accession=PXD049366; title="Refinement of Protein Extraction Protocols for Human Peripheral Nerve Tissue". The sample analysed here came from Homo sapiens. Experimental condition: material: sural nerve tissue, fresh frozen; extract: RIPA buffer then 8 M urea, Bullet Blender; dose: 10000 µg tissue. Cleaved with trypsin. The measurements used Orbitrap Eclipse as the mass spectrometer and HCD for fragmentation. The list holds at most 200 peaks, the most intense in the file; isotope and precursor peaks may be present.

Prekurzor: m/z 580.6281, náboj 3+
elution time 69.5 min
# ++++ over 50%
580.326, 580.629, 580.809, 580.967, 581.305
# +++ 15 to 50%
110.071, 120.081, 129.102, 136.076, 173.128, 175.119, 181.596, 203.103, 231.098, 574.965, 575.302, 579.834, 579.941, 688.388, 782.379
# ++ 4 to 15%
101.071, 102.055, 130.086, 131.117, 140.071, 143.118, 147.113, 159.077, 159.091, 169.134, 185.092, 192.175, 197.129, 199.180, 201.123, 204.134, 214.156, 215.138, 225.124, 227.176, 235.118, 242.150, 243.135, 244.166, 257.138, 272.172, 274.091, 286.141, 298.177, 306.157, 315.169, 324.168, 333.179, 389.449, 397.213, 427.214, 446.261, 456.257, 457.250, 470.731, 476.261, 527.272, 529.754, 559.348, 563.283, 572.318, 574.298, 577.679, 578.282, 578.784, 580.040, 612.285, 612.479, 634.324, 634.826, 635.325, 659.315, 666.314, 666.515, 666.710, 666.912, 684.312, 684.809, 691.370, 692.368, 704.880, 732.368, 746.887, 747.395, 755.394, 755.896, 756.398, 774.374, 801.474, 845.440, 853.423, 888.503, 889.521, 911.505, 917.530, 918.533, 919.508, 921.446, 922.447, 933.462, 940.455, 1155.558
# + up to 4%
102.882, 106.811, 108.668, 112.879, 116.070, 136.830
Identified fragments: 175.119 is y1 +R | 457.250 is y4 +GPQ | 774.374 is y7 +STE | 921.446 is y8 +F | 529.754 is y9(2+) +H | 1155.558 is y10 +P | 578.282 is y10(2+) | 634.826 is y11(2+) +L | 691.370 is y12(2+) +I | 755.394 is y13(2+) +Q | 231.098 is b2 +TE | 527.272 is b9(2+) | 746.887 is y13-NH3(2+) | 203.103 is a2 | 580.629 is precursor(3+) | 101.071 is imm(Q) | 102.055 is imm(E) | 110.071 is imm(H) | 120.081 is imm(F) | 578.784 is y10(2+) M+1 | 580.967 is precursor(3+) M+1 | 581.305 is precursor(3+) M+2 | 635.325 is y11(2+) M+1 | 747.395 is y13-NH3(2+) M+1 | 755.896 is y13(2+) M+1 | 756.398 is y13(2+) M+2 | 922.447 is y8 M+1
Rank 1: TEQILPHFSTEGPQR 99%
Modifications: none; Formula: C76H118N22O25; Theoretical neutral mass: 1738.8638 Da; Precursor mass error: -0.8 ppm; Bond coverage: 10 of 14; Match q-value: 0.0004; Observed mass: 1738.862 Da; Order not shown by the fragments: T1-E2, T10-E11, G12-Q14